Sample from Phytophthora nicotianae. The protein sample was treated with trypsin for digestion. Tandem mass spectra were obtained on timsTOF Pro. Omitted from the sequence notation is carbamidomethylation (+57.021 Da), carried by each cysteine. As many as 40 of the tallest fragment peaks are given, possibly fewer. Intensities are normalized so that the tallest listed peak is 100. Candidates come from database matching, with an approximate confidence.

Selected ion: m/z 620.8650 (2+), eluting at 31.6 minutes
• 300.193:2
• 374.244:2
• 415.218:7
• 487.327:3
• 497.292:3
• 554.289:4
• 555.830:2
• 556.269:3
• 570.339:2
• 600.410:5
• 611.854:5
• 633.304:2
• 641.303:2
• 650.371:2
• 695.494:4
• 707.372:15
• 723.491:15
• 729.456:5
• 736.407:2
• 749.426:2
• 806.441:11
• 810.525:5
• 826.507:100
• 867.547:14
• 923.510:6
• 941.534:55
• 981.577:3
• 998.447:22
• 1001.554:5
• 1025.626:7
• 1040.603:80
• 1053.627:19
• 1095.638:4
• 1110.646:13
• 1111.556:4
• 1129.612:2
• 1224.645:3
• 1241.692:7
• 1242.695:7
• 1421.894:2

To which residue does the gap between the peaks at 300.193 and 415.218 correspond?
The match is aspartate (D): gap 115.025, residue mass 115.027.

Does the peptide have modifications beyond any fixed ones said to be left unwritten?
No, there is none to report.

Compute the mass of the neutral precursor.
1239.715 Da, obtained as 2 × (m/z − 1.00728).

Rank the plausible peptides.
* TVVDPEILGGLK: 0.99

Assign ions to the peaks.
{"b3+": 300.193, "y4+": 374.244, "b4+": 415.218, "y5+": 487.327, "y11++": 570.339, "y6+": 600.410, "precursor-H2O++": 611.854, "y7+": 729.456, "y8+": 826.507, "y9+": 941.534, "y10+": 1040.603}